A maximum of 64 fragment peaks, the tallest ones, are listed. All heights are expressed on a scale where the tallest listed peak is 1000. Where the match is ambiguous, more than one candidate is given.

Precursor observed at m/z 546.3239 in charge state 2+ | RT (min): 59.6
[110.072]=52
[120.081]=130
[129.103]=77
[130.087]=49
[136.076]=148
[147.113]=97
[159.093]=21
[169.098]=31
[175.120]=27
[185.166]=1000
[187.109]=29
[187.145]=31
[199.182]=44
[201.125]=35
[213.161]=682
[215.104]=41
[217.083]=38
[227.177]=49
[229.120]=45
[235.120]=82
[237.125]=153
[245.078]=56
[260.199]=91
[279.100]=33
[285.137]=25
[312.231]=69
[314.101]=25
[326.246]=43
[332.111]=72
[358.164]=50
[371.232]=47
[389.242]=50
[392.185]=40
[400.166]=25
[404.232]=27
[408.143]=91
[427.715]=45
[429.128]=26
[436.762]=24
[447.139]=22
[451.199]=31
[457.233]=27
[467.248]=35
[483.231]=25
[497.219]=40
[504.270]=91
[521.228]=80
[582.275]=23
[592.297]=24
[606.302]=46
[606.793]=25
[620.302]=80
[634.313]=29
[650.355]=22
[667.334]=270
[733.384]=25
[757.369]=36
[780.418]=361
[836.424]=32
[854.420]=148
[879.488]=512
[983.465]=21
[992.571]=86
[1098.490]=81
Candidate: VLVLYDELK
How sure: tentative, 50%
Runners-up: VLVLYDEIK (tentative, 50%)
I/L variants: identical fragment masses.
Assigned peaks for the first candidate: 129.103 (y1-H2O), 130.087 (y1-NH3), 136.076 (imm. Y), 147.113 (y1), 185.166 (a2), 213.161 (b2), 217.083 (int DE-CO), 245.078 (int DE), 260.199 (y2), 279.100 (int YD), 312.231 (b3), 326.246 (int LVL), 358.164 (int DEL), 371.232 (y3-H2O), 389.242 (y3), 392.185 (int LYD), 408.143 (int YDE), 504.270 (y4), 521.228 (int LYDE), 667.334 (y5), 780.418 (y6), 879.488 (y7), 992.571 (y8)

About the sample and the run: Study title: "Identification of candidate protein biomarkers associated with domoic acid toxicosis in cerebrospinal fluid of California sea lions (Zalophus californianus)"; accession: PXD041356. The biological source of the sample is Zalophus californianus. Experimental condition: material: cerebrospinal fluid; setting: stranded animals in rehabilitation, collected post-mortem. Protein digestion was performed with trypsin. The data come from Orbitrap Fusion Lumos.